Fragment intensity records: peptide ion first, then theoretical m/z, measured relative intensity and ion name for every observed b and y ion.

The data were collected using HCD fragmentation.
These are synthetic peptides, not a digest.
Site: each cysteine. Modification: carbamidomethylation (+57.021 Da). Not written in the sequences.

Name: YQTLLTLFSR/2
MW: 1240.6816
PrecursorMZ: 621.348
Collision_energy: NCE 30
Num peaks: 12
175.119 30 y1
262.151 50 y2
292.129 490 b2
393.177 130 b3
409.219 110 y3
506.261 20 b4
522.303 130 y4
623.351 380 y5
736.435 440 y6
849.519 280 y7
950.567 999 y8
1078.625 30 y9

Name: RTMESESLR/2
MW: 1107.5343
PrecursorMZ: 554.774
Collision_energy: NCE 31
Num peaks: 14
175.119 999 y1
258.156 60 b2
288.203 80 y2
375.235 609 y3
411.177 50 b7(2+)
518.239 370 b4
591.310 390 y5
605.271 30 b5
720.352 110 y6
734.314 579 b6
821.346 390 b7
851.393 190 y7
934.430 509 b8
952.440 490 y8

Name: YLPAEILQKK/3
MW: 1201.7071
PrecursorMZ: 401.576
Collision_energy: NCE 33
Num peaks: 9
147.113 849 y1
275.208 549 y2
277.155 250 b2
403.266 350 y3
415.261 200 y7(2+)
463.787 999 y8(2+)
629.434 450 y5
758.477 699 y6
829.514 999 y7

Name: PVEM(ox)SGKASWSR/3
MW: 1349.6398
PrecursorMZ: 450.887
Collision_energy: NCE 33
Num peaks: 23
175.119 130 y1
197.128 250 b2
262.151 120 y2
268.135 20 y4(2+)
326.171 110 b3
367.701 70 y6(2+)
396.212 70 y7(2+)
408.700 20 b8(2+)
439.728 160 y8(2+)
448.230 230 y3
452.216 30 b9(2+)
473.206 40 b4
513.245 270 y9(2+)
535.262 729 y4
577.767 440 y10(2+)
606.299 999 y5
617.260 30 b6
627.301 470 y11(2+)
734.394 110 y6
745.355 20 b7
791.416 160 y7
878.448 290 y8
1025.483 30 y9

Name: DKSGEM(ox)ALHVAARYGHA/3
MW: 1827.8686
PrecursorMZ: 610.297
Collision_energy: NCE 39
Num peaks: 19
227.114 110 y2
244.129 340 b2
284.135 80 y3
331.161 80 b3
332.634 30 b6(2+)
388.183 30 b4
447.199 50 y4
491.254 290 y9(2+)
547.796 80 y10(2+)
583.315 70 y11(2+)
603.300 80 y5
674.337 320 y6
735.298 50 b7
745.374 999 y7
793.381 120 y15(2+)
844.442 789 y8
981.501 549 y9
1094.585 130 y10
1165.623 60 y11

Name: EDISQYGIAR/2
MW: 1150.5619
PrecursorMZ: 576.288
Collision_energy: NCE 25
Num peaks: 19
175.119 70 y1
245.077 509 b2
246.156 290 y2
354.195 50 y6(2+)
358.161 160 b3
359.240 70 y3
397.711 120 y7(2+)
416.262 709 y4
445.193 50 b4
454.253 110 y8(2+)
573.251 40 b5
579.325 909 y5
707.383 380 y6
736.315 30 b6
793.336 10 b7
794.416 999 y7
906.420 10 b8
907.500 190 y8
1022.527 20 y9

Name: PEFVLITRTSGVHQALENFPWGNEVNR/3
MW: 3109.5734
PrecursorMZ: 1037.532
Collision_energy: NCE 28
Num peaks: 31
175.119 120 y1
227.103 210 b2
374.171 200 b3
388.230 60 y3
473.239 170 b4
486.238 60 y8(2+)
586.324 110 b5
688.337 110 y6
719.396 200 b13(2+)
783.425 430 b14(2+)
818.944 440 b15(2+)
874.417 100 y7
875.486 200 b16(2+)
905.935 60 y15(2+)
940.007 110 b17(2+)
971.469 999 y8
997.029 310 b18(2+)
1070.563 220 b19(2+)
1118.538 210 y9
1206.594 50 y21(2+)
1232.581 200 y10
1263.136 60 y22(2+)
1300.726 220 b12
1319.678 60 y23(2+)
1361.623 260 y11
1369.212 50 y24(2+)
1437.785 110 b13
1442.746 50 y25(2+)
1474.707 140 y12
1545.745 130 y13
1673.803 50 y14

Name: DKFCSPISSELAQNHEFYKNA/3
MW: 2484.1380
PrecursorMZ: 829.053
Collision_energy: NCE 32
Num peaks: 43
204.098 652 y2
244.129 999 b2
332.193 680 y3
368.160 69 b6(2+)
391.198 833 b3
424.702 42 b7(2+)
454.717 55 y7(2+)
468.218 42 b8(2+)
495.256 305 y4
511.738 55 y8(2+)
551.228 430 b4
575.767 28 y9(2+)
576.255 97 b10(2+)
611.286 83 y10(2+)
638.260 458 b5
642.325 180 y5
667.828 42 y11(2+)
668.316 55 b12(2+)
732.345 42 b13(2+)
735.313 55 b6
771.367 139 y6
775.865 55 y13(2+)
819.381 264 y14(2+)
848.397 236 b7
857.896 55 b15(2+)
875.923 28 y15(2+)
908.426 250 y7
922.418 222 b16(2+)
924.450 430 y16(2+)
935.429 111 b8
967.966 139 y17(2+)
995.952 166 b17(2+)
1022.469 236 y8
1047.981 111 y18(2+)
1077.484 250 b18(2+)
1121.515 97 y19(2+)
1141.531 55 b19(2+)
1150.528 111 y9
1151.504 291 b10
1221.565 208 y10
1264.588 55 b11
1334.649 69 y11
1335.625 83 b12

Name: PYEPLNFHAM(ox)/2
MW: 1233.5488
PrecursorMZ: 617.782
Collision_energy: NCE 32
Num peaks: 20
166.053 150 y1
237.090 100 y2
261.123 999 b2
374.149 420 y3
390.166 509 b3
423.202 120 y7(2+)
487.219 30 b4
499.740 50 b8(2+)
521.218 170 y4
535.259 10 b9(2+)
600.303 10 b5
635.261 200 y5
714.346 20 b6
748.345 100 y6
845.397 999 y7
861.414 40 b7
974.440 210 y8
998.473 10 b8
1069.510 10 b9
1137.503 120 y9

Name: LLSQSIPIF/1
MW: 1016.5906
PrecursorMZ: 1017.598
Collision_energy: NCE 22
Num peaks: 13
227.175 20 b2
279.170 20 y2
314.207 40 b3
376.223 300 y3
442.266 70 b4
489.307 60 y4
529.298 260 b5
576.339 10 y5
642.382 999 b6
704.398 10 y6
739.435 30 b7
791.430 30 y7
852.519 80 b8